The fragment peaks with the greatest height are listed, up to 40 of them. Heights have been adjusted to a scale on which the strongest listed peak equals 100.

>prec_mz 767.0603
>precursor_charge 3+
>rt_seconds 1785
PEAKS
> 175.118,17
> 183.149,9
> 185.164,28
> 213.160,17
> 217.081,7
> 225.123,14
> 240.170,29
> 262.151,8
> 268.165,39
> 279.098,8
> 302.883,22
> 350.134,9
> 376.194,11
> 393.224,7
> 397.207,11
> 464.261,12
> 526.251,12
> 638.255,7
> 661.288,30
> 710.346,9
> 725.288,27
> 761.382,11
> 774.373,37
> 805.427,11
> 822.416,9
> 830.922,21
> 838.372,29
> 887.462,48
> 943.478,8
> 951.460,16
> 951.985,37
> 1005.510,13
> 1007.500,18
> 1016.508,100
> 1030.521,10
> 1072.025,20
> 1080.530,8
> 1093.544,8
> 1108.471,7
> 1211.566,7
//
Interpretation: (+26)-LQEEIQLREEAENNLAAFR
Estimated probability: 75%
Precursor neutral mass: 2298.159 Da
Assigned peaks: 175.118 y(1), 240.170 a(2), 268.165 b(2), 376.194 y(3)-NH3, 393.224 y(3), 397.207 b(3), 464.261 y(4), 526.251 b(4), 710.346 y(12)(2+), 761.382 precursor-NH3(3+), 805.427 y(7), 822.416 y(14)-NH3(2+), 830.922 y(14)(2+), 887.462 y(15)(2+), 943.478 y(16)-NH3(2+), 951.985 y(16)(2+), 1005.510 y(9), 1007.500 y(17)-H2O(2+), 1016.508 y(17)(2+), 1072.025 y(18)-NH3(2+), 1080.530 y(18)(2+)

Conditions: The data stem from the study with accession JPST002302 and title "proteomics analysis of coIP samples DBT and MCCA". Organism: Mus musculus. Enzyme: trypsin. The spectra come from Q Exactive, and fragmentation was by HCD.